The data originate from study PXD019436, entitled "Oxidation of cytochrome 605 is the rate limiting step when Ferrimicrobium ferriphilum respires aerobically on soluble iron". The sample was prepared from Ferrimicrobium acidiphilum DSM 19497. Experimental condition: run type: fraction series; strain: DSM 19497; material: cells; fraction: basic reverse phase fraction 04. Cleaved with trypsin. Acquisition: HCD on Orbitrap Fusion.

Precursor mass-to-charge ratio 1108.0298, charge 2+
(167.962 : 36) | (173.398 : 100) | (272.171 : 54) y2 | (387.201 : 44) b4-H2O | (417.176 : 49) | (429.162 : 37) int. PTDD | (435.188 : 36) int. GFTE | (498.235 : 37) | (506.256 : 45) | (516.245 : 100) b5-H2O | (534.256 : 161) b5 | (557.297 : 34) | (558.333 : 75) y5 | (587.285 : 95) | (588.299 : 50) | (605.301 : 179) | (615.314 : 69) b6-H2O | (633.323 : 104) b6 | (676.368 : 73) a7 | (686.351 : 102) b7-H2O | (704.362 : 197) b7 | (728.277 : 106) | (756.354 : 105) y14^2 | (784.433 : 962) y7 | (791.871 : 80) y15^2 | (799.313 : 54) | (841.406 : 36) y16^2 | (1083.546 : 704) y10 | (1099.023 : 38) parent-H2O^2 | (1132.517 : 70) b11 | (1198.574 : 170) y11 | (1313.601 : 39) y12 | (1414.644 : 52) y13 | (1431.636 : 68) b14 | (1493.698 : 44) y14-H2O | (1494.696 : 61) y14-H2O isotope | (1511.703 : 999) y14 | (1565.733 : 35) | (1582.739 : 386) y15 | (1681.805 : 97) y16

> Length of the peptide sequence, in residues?
It has 21 residues.

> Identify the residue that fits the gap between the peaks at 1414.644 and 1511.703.
The gap amounts to 97.059; the matching residue is proline (P) at residue mass 97.053.

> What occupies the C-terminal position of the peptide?
Arginine, symbol R.

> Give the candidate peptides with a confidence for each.
VGFTEVAPTDDPSDPEGTKPR, probability 99%

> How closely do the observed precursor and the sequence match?
Taking 1108.0293 as the calculated m/z, the error equals +0.4 ppm.